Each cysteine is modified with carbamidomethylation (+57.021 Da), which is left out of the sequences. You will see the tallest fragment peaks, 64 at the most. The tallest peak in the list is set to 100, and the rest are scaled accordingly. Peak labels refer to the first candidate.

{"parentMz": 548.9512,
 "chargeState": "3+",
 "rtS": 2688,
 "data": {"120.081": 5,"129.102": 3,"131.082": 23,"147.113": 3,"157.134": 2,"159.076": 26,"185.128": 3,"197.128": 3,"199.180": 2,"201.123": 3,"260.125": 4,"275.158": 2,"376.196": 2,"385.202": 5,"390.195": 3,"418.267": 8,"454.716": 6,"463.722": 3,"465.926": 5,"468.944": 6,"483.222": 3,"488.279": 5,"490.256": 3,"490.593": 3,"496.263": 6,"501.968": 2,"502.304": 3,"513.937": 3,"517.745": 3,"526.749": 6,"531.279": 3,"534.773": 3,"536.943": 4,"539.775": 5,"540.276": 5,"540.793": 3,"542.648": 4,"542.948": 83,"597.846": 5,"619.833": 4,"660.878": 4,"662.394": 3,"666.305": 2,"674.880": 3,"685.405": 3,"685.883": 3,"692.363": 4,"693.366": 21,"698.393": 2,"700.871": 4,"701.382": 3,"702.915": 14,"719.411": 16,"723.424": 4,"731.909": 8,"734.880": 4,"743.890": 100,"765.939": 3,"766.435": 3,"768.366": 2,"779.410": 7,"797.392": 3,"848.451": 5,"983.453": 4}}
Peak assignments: 147.113 -> y1, 418.267 -> y4, 275.158 -> y5 2+, 662.394 -> y6, 719.411 -> y7, 848.451 -> y8, 619.833 -> y11 2+, 693.366 -> y12 2+, 743.890 -> y13 2+, 496.263 -> y13 3+, 779.410 -> y14 2+, 159.076 -> b2, 260.125 -> b3, 797.392 -> b7, 463.722 -> b8 2+, 983.453 -> b9, 129.102 -> y1-H2O, 201.123 -> y4-NH3 2+, 734.880 -> y13-H2O 2+, 390.195 -> b7-H2O 2+, 454.716 -> b8-H2O 2+, 483.222 -> b9-H2O 2+, 539.775 -> b10-H2O 2+, 131.082 -> a2, 542.948 -> precursor-H2O 3+, 120.081 -> immonium F, 540.276 -> b10-H2O 2+ M+1
Top hit: SATFRSFEGLMGTIK
Confidence in the match: 99%
PTMs: none
Theoretical neutral mass: 1643.8341 Da
Bonds covered: 10 of 14
Neutral mass: 1643.832 Da

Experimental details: Sample conditions: run type: standard. Method used for fragmentation: HCD. Source: synthetic peptides.